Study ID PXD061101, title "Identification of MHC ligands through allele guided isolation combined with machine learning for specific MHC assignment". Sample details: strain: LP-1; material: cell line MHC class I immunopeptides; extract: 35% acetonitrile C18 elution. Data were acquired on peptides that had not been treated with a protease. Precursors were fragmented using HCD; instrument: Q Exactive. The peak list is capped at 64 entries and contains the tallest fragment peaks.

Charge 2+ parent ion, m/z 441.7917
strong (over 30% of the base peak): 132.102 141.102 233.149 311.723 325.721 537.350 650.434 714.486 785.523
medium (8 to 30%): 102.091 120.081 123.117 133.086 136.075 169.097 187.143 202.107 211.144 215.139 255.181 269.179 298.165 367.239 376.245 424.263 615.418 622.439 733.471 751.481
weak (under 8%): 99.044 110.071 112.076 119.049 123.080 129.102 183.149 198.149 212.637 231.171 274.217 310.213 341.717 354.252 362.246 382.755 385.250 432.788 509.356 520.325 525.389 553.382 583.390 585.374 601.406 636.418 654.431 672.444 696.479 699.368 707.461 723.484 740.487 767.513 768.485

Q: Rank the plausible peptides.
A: PAVRLITL (prob. 99%)

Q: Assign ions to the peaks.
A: 132.102 is y1 | 141.102 is a2 | 169.097 is b2 | 212.637 is b4²⁺ | 215.139 is y2-H2O | 233.149 is y2 | 269.179 is b5²⁺ | 325.721 is b6²⁺ | 367.239 is b7-H2O²⁺ | 376.245 is b7²⁺ | 424.263 is b4 | 432.788 is prec-H2O²⁺ | 509.356 is a5 | 520.325 is b5-NH3 | 537.350 is b5 | 615.418 is y5 | 622.439 is a6 | 650.434 is b6 | 696.479 is y6-H2O | 714.486 is y6 | 723.484 is a7 | 733.471 is b7-H2O | 751.481 is b7 | 767.513 is y7-H2O | 785.523 is y7